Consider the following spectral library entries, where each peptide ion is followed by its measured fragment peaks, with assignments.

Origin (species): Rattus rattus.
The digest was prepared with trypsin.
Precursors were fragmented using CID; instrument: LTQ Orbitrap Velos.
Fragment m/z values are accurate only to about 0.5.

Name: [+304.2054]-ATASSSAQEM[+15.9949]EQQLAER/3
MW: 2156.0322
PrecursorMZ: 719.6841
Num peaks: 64
304.19 18 y2
305.21 7
375.30 41 y3
376.35 22
387.42 14
418.33 6
420.31 8
431.92 10
470.32 6 y4-H2O
488.32 38 y4
489.35 6 y4 13C
534.23 6
548.37 16 b3
569.35 12 b9^2
575.31 6 y9^2
599.31 7 y5-NH3
616.37 31 y5
617.44 15
630.73 8
633.79 7
635.37 11 b4
636.40 7
639.48 6 y10^2
655.25 7
662.51 6
670.85 8
687.54 31
688.50 9
691.44 7
692.63 7
744.53 18 y6
745.47 8 y6 13C
764.36 6
771.73 8
791.54 10 b6-H2O
809.52 18 b6
826.57 11 b13-H2O^2
835.68 39 b13^2
836.44 6
862.65 11
873.57 18 y7
874.59 8 y7 13C
880.55 28 b7
881.60 9 b7 13C
883.40 6
892.19 100 b14^2
893.01 21
903.57 7
913.88 6
927.66 28 b15^2
928.58 8
991.97 7 b16^2
992.65 18
1008.58 19 b8
1009.59 9 b8 13C
1020.53 14 y8
1021.51 11 y8 13C
1035.65 7
1048.35 8
1135.63 13
1136.68 8
1137.62 11 b9
1149.53 10 y9
1150.67 6 y9 13C
Estimated probability: 0.99